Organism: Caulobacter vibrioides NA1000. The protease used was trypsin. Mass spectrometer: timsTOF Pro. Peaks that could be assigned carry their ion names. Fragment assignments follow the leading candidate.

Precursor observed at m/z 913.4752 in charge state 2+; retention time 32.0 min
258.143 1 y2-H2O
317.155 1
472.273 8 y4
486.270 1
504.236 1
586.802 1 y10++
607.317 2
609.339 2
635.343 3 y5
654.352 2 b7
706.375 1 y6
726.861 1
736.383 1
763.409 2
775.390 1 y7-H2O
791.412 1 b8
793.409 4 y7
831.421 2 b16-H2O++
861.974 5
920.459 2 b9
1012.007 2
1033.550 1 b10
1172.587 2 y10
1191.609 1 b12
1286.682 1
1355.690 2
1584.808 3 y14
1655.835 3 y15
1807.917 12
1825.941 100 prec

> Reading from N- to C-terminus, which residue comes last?
Lysine (K).

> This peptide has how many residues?
Residue count: 17.

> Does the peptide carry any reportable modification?
No modifications to list.

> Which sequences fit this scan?
VAANGQLHEISAYPVEK
Estimated probability: 0.99

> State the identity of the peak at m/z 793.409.
m/z 793.409 is identified as y7, representing the last 7 residues (SAYPVEK), charge 1+.

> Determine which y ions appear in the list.
y4, y5, y6, y7, y10, y14 and y15.

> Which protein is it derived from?
Fructokinase (CCNA_03849, A0A0H3CE85), residues 253 to 269.

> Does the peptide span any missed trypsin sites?
None present.